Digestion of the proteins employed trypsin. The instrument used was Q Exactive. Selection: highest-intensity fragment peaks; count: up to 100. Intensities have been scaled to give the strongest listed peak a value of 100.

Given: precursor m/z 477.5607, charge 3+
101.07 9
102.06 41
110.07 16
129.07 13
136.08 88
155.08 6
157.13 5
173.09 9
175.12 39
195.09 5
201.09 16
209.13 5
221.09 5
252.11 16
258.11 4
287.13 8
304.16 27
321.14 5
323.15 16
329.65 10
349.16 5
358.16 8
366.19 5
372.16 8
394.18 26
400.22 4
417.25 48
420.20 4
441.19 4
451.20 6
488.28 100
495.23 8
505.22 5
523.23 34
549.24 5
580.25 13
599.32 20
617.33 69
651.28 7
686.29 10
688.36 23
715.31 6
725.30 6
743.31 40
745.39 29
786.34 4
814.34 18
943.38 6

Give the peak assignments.
175.12	y1+
304.16	y2+
417.25	y3+
209.13	y3++
488.28	y4+
617.33	y5+
688.36	y6+
745.39	y7+
252.11	b3+
323.15	b4+
394.18	b5+
523.23	b6+
686.29	b7+
743.31	b8+
372.16	b8++
814.34	b9+
943.38	b10+
287.13	y2-NH3+
400.22	y3-NH3+
599.32	y5-H2O+
505.22	b6-H2O+
725.30	b8-H2O+
366.19	a5+
495.23	a6+
715.31	a8+
101.07	internal GA-CO
129.07	internal GA
173.09	internal AE-CO
195.09	internal GH
201.09	internal AE
221.09	internal YG
258.11	internal GAE
102.06	E immonium
110.07	H immonium
136.08	Y immonium

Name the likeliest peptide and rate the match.
GGHAAEYGAEALER
Confidence: high

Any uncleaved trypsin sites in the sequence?
None.

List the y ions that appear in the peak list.
y1, y2, y3, y4, y5, y6 and y7.

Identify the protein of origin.
Hemoglobin subunit alpha (HBA, P01966, Bos taurus), residues 19 to 32.

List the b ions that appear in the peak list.
b3, b4, b5, b6, b7, b8, b9 and b10.